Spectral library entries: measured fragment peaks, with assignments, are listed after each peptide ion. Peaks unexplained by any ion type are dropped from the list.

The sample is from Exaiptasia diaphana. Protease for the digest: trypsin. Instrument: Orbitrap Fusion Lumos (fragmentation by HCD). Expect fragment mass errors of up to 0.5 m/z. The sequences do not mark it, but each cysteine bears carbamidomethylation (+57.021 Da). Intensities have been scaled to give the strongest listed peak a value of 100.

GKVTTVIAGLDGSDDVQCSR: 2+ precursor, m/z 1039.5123
175.11 14 y1
186.17 39 b2
267.20 23 b3-H2O
285.24 31 b3
368.26 13 b4-H2O
386.26 16 b4
422.25 16 y3
459.36 22 a5
469.36 19 b5-H2O
487.39 20 b5
533.30 18 y4-NH3
550.34 26 y4
551.30 13 y4 iso1
558.39 21 a6
568.40 20 b6-H2O
586.44 25 b6
649.39 58 y5
650.39 18 y5 iso1
671.44 11 a7
681.61 12 b7-H2O or y13-H2O(2+)
699.49 22 b7
700.37 12 b7 iso1
742.53 27 a8
752.47 12 b8-H2O
764.45 44 y6
765.47 22 y6 iso1
770.53 14 b8
879.56 18 y7
1023.51 100 y9
1024.50 57 y9 iso1
1138.47 50 y10
1139.51 18 y10 iso1
1251.58 19 y11
1308.62 79 y12
1309.58 52 y12 iso1
1379.64 77 y13
1380.66 48 y13 iso1
1492.77 45 y14
1493.78 34 y14 iso1
Conf.: confident

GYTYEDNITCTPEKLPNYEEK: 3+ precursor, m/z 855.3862
129.24 42 y1-H2O
136.11 87 imm Y
147.12 23 y1
193.15 100 a2
221.17 43 b2
258.19 23 y2-H2O
276.18 31 y2
304.19 34 b3-H2O
322.27 38 b3
568.34 17 y4
596.40 15 b5-H2O
624.17 18 y10(2+)
674.49 15 y11(2+)
754.63 18 y12(2+)
762.40 17 y6-NH3
779.42 89 y6
805.09 50 y13(2+)
861.71 20 y14(2+)
892.55 31 y7
918.66 30 y15(2+)
1020.55 22 y8
1040.80 41 y17(2+)
1121.93 16 y18(2+)
1246.71 47 y10
1247.72 43 y10 iso1
Conf.: confident

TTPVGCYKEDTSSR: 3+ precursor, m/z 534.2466
136.07 17 imm Y
157.14 14 y1-H2O
175.02 42 y1 or a2
203.13 15 b2
272.22 18 a3
450.40 16 y4
493.45 21 y8(2+)
565.15 19 y5
602.02 59 y10(2+)
651.60 38 y11(2+)
694.34 21 y6
695.32 13 y6 iso1
700.07 100 y12(2+)
822.55 16 y7
1202.53 15 y10
Conf.: confident